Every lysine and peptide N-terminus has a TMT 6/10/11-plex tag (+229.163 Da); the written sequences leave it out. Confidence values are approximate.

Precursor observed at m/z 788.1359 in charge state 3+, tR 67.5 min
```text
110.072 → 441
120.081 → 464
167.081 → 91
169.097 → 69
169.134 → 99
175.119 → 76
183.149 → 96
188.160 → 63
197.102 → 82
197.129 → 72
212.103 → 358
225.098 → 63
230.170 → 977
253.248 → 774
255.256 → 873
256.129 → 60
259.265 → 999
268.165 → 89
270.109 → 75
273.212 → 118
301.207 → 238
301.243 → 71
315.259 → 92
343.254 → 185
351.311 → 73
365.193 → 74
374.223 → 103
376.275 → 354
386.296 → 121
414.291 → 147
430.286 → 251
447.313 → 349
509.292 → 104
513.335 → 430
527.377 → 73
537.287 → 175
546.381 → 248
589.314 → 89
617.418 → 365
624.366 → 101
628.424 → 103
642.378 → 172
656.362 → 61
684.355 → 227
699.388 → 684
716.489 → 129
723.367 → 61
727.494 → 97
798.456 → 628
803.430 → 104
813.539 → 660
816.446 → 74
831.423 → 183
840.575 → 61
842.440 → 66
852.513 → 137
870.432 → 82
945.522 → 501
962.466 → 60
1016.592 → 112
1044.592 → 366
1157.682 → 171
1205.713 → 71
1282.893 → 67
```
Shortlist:
- LSPGDVFVIPASHPVAVKA [0.99]
Modified residues: only the fixed ones; Monoisotopic mass: 2361.3826 Da; Precursor mass error: +1.4 ppm; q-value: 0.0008; Protein's organism: Pisum sativum; Order not shown by the fragments: P3-D5, P10-H13, K18-A19
Interpreted peaks:
110.072	imm H
120.081	imm F
230.170	tag ion
256.129	PAS internal
268.165	PVA internal
270.109	PGD internal
315.259	a1
343.254	b1
430.286	b2
447.313	y2
546.381	y3
589.314	PASHPV internal
617.418	y4
699.388	b5
716.489	y5
798.456	b6
813.539	y6
945.522	b7
1016.592	a8
1044.592	b8
1157.682	b9
1205.713	y10

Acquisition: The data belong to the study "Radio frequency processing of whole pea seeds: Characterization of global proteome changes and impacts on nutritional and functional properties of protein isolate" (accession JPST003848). organism=Lathyrus oleraceus subsp. oleraceus. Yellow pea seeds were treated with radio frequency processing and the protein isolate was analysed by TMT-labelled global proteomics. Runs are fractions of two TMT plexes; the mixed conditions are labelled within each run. Recorded for this sample: material: seed protein isolate. The protease here was trypsin. Acquisition instrument: Q Exactive.